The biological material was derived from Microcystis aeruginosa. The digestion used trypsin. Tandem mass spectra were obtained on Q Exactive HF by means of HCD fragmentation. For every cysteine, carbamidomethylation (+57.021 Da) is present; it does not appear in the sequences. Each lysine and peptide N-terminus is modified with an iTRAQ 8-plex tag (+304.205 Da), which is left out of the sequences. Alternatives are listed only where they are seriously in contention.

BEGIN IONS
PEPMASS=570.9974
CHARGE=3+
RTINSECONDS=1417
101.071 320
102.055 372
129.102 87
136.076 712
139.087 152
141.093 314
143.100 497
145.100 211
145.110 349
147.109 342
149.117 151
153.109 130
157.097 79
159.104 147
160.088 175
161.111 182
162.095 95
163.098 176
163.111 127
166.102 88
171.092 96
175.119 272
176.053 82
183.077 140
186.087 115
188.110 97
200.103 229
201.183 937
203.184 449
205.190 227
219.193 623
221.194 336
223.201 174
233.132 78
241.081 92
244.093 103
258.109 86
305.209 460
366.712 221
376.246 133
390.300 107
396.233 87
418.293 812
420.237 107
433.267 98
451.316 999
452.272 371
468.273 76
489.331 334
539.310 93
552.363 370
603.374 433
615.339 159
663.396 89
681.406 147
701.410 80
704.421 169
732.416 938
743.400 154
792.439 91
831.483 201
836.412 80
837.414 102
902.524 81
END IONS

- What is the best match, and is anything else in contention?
  IANEVAQETK [99%]

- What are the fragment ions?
  451.316: y1
732.416: b4
418.293: b1
305.209: tag ion
603.374: b3
102.055: imm E
552.363: y2
489.331: b2
101.071: imm Q
831.483: b5
704.421: a4
681.406: y3
390.300: a1
792.439: y4-NH3
663.396: y3-H2O
396.233: y4-H2O++
902.524: b6

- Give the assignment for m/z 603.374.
  mz=603.374; ion=b3; description=the first 3 residues (IAN), charge 1+